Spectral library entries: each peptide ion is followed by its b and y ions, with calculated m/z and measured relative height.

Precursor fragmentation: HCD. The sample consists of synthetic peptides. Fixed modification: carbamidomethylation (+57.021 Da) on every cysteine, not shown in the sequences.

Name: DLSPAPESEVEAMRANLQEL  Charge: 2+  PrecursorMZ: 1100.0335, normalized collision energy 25
229.118	17	b(2)
316.150	11	b(3)
389.203	9	y(3)
413.203	4	b(4)
484.240	11	b(5)
502.287	5	y(4)
687.367	4	y(6)
710.336	4	b(7)
843.468	10	y(7)
858.417	45	y(15)^2
905.936	4	b(17)^2
942.462	100	y(17)^2
969.965	12	b(18)^2
974.509	7	y(8)
985.978	39	y(18)^2
1025.479	8	b(10)
1045.546	7	y(9)
1174.589	7	y(10)
1273.657	4	y(11)
1489.732	2	y(13)

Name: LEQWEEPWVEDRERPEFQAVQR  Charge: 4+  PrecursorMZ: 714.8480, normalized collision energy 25
175.119	4	y(1)
243.134	34	b(2)
371.193	26	b(3)
510.931	4	y(12)^3
557.272	5	b(4)
681.345	53	y(16)^3
686.314	6	b(5)
708.379	5	y(11)^2
724.359	41	y(17)^3
767.373	70	y(18)^3
829.400	100	y(19)^3
830.414	61	y(13)^2
872.086	67	y(20)^3
915.100	13	y(21)^3

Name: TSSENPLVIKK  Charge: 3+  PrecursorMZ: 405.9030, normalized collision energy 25
147.113	13	y(1)
189.087	48	b(2)
194.650	1	y(3)^2
244.184	4	y(4)^2
275.208	26	y(2)
276.119	1	b(3)
300.726	1	y(5)^2
349.252	24	y(6)^2
388.292	32	y(3)
405.162	3	b(4)
406.274	21	y(7)^2
470.795	9	y(8)^2
487.360	100	y(4)
514.311	78	y(9)^2
519.205	42	b(5)
535.298	1	b(10)^2
557.827	60	y(10)^2
600.444	10	y(5)
616.257	19	b(6)
697.497	39	y(6)
729.341	3	b(7)
811.540	19	y(7)
828.410	1	b(8)
940.583	3	y(8)
1027.615	1	y(9)

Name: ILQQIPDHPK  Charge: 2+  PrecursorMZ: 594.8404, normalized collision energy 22
147.113	1	y(1)
227.175	17	b(2)
244.166	14	y(2)
297.156	1	y(5)^2
355.234	19	b(3)
381.224	7	y(3)
417.727	1	y(7)^2
481.756	47	y(8)^2
483.293	23	b(4)
496.251	1	y(4)
538.298	25	y(9)^2
593.304	100	y(5)
596.377	33	b(5)
693.429	1	b(6)
706.388	21	y(6)
808.456	1	b(7)
834.447	27	y(7)
945.515	15	b(8)
962.505	20	y(8)
1075.589	1	y(9)

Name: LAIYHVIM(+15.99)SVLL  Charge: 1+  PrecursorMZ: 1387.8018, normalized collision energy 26
598.335	46	b(5)
697.403	100	b(6)
810.487	59	b(7)
957.523	52	b(8)
1044.555	30	b(9)
1143.623	62	b(10)
1256.707	71	b(11)

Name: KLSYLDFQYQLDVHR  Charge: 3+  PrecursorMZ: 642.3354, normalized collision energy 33
156.593	5	y(2)^2
175.119	72	y(1)
206.127	9	y(3)^2
242.186	15	b(2)
263.640	6	y(4)^2
303.186	1	b(5)^2
312.178	39	y(2)
320.182	9	y(5)^2
329.218	10	b(3)
360.700	4	b(6)^2
384.212	4	y(6)^2
411.246	84	y(3)
434.234	3	b(7)^2
465.743	8	y(7)^2
492.282	13	b(4)
498.263	3	b(8)^2
526.273	85	y(4)
529.773	2	y(8)^2
579.795	2	b(9)^2
603.307	3	y(9)^2
605.366	18	b(5)
639.357	100	y(5)
660.820	2	y(10)^2
700.366	1	b(11)^2
717.362	3	y(11)^2
720.393	64	b(6)
767.416	57	y(6)
798.894	1	y(12)^2
842.410	3	y(13)^2
867.461	19	b(7)
898.952	1	y(14)^2
930.479	50	y(7)
995.520	21	b(8)
1058.538	8	y(8)
1158.583	3	b(9)
1205.606	1	y(9)

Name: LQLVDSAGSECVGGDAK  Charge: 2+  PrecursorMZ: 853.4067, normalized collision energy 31
147.113	11	y(1)
218.150	6	y(2)
242.150	100	b(2)
355.234	56	b(3)
447.220	28	y(5)
454.302	6	b(4)
546.288	7	y(6)
706.319	6	y(7)
922.393	12	y(9)
979.415	54	y(10)
1050.452	20	y(11)
1137.484	27	y(12)
1252.511	50	y(13)
1351.579	26	y(14)
1464.663	20	y(15)

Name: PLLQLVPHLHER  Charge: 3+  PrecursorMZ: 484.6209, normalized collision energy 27
175.119	14	y(1)
211.144	71	b(2)
324.228	12	b(3)
346.185	10	y(5)^2
394.712	58	y(6)^2
441.220	19	y(3)
444.246	12	y(7)^2
452.287	16	b(4)
500.788	15	y(8)^2
554.305	25	y(4)
564.817	22	y(9)^2
565.371	10	b(5)
621.359	90	y(10)^2
677.901	60	y(11)^2
691.363	17	y(5)
788.416	100	y(6)
1000.569	9	y(8)